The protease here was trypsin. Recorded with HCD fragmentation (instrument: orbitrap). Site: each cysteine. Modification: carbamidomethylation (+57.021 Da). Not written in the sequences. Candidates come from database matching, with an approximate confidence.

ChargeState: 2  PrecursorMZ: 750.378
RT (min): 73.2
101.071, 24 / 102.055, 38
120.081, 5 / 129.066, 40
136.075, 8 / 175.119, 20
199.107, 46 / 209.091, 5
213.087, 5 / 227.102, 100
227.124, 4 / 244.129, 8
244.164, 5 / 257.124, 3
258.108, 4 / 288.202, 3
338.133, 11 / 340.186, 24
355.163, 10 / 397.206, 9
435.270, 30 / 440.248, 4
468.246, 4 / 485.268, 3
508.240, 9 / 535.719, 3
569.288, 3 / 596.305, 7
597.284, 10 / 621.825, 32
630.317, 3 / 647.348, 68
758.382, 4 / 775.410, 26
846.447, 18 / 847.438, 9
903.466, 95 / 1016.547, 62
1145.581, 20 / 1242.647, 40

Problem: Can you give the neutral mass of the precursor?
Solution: The m/z less the proton mass (1.00728), all multiplied by 2, is 1498.741 Da.

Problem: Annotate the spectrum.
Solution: 175.12 (y1 +R), 288.20 (y2 +L), 435.27 (y3 +F), 647.35 (y5 +PD), 775.41 (y6 +Q), 846.45 (y7 +A), 903.47 (y8 +G), 1016.55 (y9 +L), 1145.58 (y10 +E), 1242.65 (y11 +P), 621.83 (y11^2), 129.07 (b2 +GA), 258.11 (b3 +E), 355.16 (b4 +P), 597.28 (b6 +EL), 630.32 (y5-NH3), 758.38 (y6-NH3), 101.07 (a2), 569.29 (a6), 199.11 (int(EP-CO)), 209.09 (int(EP-H2O)), 213.09 (int(PD)), 227.10 (int(EP)), 257.12 (int(GAQ)), 340.19 (int(PEL)), 397.21 (int(PELG)), 468.25 (int(PELGA)), 596.31 (int(PELGAQ)), 102.06 (imm(E)), 120.08 (imm(F))

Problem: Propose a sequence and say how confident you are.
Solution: {"GAEPELGAQPDFLR": "very high"}

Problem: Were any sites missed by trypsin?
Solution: Count: 0.

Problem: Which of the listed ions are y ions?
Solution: y1, y2, y3, y5, y6, y7, y8, y9, y10 and y11.

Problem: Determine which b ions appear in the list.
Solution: b2, b3, b4 and b6.